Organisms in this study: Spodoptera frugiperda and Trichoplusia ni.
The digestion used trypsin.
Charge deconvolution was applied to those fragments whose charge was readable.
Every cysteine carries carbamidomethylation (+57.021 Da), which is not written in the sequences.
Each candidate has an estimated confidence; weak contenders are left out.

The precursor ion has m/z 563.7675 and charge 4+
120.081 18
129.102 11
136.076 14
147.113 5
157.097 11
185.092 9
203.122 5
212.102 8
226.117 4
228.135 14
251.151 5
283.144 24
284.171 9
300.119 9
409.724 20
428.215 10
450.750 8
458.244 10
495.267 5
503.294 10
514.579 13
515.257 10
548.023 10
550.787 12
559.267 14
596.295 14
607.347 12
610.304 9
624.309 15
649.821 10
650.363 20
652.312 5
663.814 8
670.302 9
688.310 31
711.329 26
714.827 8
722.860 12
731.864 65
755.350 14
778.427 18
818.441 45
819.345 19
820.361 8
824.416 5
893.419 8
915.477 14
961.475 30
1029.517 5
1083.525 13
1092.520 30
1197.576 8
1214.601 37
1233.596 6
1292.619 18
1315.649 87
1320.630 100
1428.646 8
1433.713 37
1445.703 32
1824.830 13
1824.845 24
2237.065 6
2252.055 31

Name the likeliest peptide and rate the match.
  SPDKPADLHMVEIMEM[Oxidation]QHK	0.99

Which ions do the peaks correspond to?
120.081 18 unassigned
129.102 11 y1-H2O
136.076 14 unassigned
147.113 5 y1
157.097 11 a2
185.092 9 b2
203.122 5 unassigned
212.102 8 unassigned
226.117 4 unassigned
228.135 14 unassigned
251.151 5 unassigned
283.144 24 unassigned
284.171 9 y2
300.119 9 b3
409.724 20 unassigned
428.215 10 b4
450.750 8 unassigned
458.244 10 unassigned
495.267 5 y4-CH4SO
503.294 10 unassigned
514.579 13 y12^3+
515.257 10 unassigned
548.023 10 unassigned
550.787 12 unassigned
559.267 14 y4
596.295 14 unassigned
607.347 12 unassigned
610.304 9 unassigned
624.309 15 y5-CH4SO
649.821 10 unassigned
650.363 20 unassigned
652.312 5 b12-NH3^2+
663.814 8 unassigned
670.302 9 y5-H2O
688.310 31 y5
711.329 26 b7
714.827 8 y11^2+
722.860 12 unassigned
731.864 65 unassigned
755.350 14 y6-CH4SO
778.427 18 unassigned
818.441 45 unassigned
819.345 19 y6
820.361 8 y13-NH3^2+
824.416 5 b8
893.419 8 unassigned
915.477 14 unassigned
961.475 30 b9
1029.517 5 unassigned
1083.525 13 unassigned
1092.520 30 b10
1197.576 8 unassigned
1214.601 37 unassigned
1233.596 6 unassigned
1292.619 18 unassigned
1315.649 87 unassigned
1320.630 100 b12
1428.646 8 y11
1433.713 37 b13
1445.703 32 unassigned
1824.830 13 unassigned
1824.845 24 y15
2237.065 6 unassigned
2252.055 31 p

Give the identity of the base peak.
m/z 1320.630: b12, the first 12 residues (SPDKPADLHMVE), charge 1+.

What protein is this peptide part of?
T-complex protein 1 subunit zeta (LOC113496326, A0A7E5VT10, Trichoplusia ni), residues 181 to 199.

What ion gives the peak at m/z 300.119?
That peak, m/z 300.119, is b3: the first 3 residues (SPD), charge 1+.